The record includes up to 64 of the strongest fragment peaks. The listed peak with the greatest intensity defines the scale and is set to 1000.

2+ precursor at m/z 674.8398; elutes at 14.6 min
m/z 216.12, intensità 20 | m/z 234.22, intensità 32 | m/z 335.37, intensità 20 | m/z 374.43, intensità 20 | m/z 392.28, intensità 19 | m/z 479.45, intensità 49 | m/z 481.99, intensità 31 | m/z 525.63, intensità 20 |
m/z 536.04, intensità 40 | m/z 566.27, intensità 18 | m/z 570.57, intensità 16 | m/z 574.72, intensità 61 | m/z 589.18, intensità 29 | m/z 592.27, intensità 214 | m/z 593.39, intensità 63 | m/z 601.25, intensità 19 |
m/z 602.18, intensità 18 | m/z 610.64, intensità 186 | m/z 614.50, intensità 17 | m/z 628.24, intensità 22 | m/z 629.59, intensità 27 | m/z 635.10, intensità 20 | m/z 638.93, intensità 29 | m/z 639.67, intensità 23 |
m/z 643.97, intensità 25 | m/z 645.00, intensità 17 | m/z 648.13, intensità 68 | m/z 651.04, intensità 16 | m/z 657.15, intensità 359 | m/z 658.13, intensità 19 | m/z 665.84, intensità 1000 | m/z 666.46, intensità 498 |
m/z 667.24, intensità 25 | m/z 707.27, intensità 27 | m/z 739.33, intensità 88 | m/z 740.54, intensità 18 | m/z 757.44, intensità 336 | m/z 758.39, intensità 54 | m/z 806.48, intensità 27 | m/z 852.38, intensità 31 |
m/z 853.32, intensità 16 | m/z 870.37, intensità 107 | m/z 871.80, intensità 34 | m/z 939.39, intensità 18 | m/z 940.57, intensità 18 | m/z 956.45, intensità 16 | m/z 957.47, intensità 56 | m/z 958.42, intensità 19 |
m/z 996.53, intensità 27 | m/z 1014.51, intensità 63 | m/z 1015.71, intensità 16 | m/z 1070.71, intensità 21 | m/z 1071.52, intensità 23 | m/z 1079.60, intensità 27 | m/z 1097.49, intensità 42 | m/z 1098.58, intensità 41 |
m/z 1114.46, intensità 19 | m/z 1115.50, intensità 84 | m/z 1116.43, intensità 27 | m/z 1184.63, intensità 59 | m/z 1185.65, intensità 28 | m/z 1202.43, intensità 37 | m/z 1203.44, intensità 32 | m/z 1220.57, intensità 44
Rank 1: EAGERVDISGTSK
Confidence: confident
Mods: none
Precursor mass error: +1.5 ppm
Matched intensity: 58%
Cleavages seen: 9 of 12
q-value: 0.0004
Source protein: Large ribosomal subunit protein uL3 (rplC, A0A1F2PKG9)
Residues: 103-115
Taxon: Acetobacterium wieringae
Termini: one end was not made by the enzyme
Order taken from the database: A2-E4, S12-K13
Ions assigned:
m/z 216.12, intensità 20 (n/a) | m/z 234.22, intensità 32 (y2+) | m/z 335.37, intensità 20 (n/a) | m/z 374.43, intensità 20 (n/a) | m/z 392.28, intensità 19 (n/a) | m/z 479.45, intensità 49 (n/a) | m/z 481.99, intensità 31 (y9++) | m/z 525.63, intensità 20 (n/a) |
m/z 536.04, intensità 40 (n/a) | m/z 566.27, intensità 18 (n/a) | m/z 570.57, intensità 16 (n/a) | m/z 574.72, intensità 61 (n/a) | m/z 589.18, intensità 29 (n/a) | m/z 592.27, intensità 214 (y6+) | m/z 593.39, intensità 63 (y6+ iso1) | m/z 601.25, intensità 19 (n/a) |
m/z 602.18, intensità 18 (n/a) | m/z 610.64, intensità 186 (y12++) | m/z 614.50, intensità 17 (n/a) | m/z 628.24, intensità 22 (n/a) | m/z 629.59, intensità 27 (n/a) | m/z 635.10, intensità 20 (n/a) | m/z 638.93, intensità 29 (n/a) | m/z 639.67, intensità 23 (n/a) |
m/z 643.97, intensità 25 (n/a) | m/z 645.00, intensità 17 (n/a) | m/z 648.13, intensità 68 (n/a) | m/z 651.04, intensità 16 (n/a) | m/z 657.15, intensità 359 (n/a) | m/z 658.13, intensità 19 (n/a) | m/z 665.84, intensità 1000 (precursor-H2O++) | m/z 666.46, intensità 498 (n/a) |
m/z 667.24, intensità 25 (n/a) | m/z 707.27, intensità 27 (y7+) | m/z 739.33, intensità 88 (b7-H2O+) | m/z 740.54, intensità 18 (n/a) | m/z 757.44, intensità 336 (b7+) | m/z 758.39, intensità 54 (b7+ iso1) | m/z 806.48, intensità 27 (y8+) | m/z 852.38, intensità 31 (b8-H2O+) |
m/z 853.32, intensità 16 (n/a) | m/z 870.37, intensità 107 (b8+) | m/z 871.80, intensità 34 (n/a) | m/z 939.39, intensità 18 (n/a) | m/z 940.57, intensità 18 (n/a) | m/z 956.45, intensità 16 (n/a) | m/z 957.47, intensità 56 (b9+) | m/z 958.42, intensità 19 (b9+ iso1) |
m/z 996.53, intensità 27 (b10-H2O+) | m/z 1014.51, intensità 63 (b10+) | m/z 1015.71, intensità 16 (b10+ iso1) | m/z 1070.71, intensità 21 (n/a) | m/z 1071.52, intensità 23 (n/a) | m/z 1079.60, intensità 27 (n/a) | m/z 1097.49, intensità 42 (b11-H2O+) | m/z 1098.58, intensità 41 (n/a) |
m/z 1114.46, intensità 19 (n/a) | m/z 1115.50, intensità 84 (b11+) | m/z 1116.43, intensità 27 (b11+ iso1) | m/z 1184.63, intensità 59 (b12-H2O+) | m/z 1185.65, intensità 28 (n/a) | m/z 1202.43, intensità 37 (n/a) | m/z 1203.44, intensità 32 (n/a) | m/z 1220.57, intensità 44 (n/a)

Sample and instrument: Species listed for the study: Acetobacterium wieringae and Anaerotignum neopropionicum DSM 3847. The sample: strain: Acetobacterium wieringae strain JM + Anaerotignum neopropionicum DSM 3847; material: cell pellet; treatment: carbon monoxide with 20 mM acetate; medium: basal medium with 1 mM formate, 0.1 g/L yeast extract, 20 mM acetate, CO/N2/CO2 (50:30:20) headspace; time: day 15; extract: SDS lysate, in-gel trypsin digest; fraction: gel slice 3. Digestion enzyme: trypsin. These are CID spectra acquired on LTQ Orbitrap. Fragment tolerance: 0.5 m/z.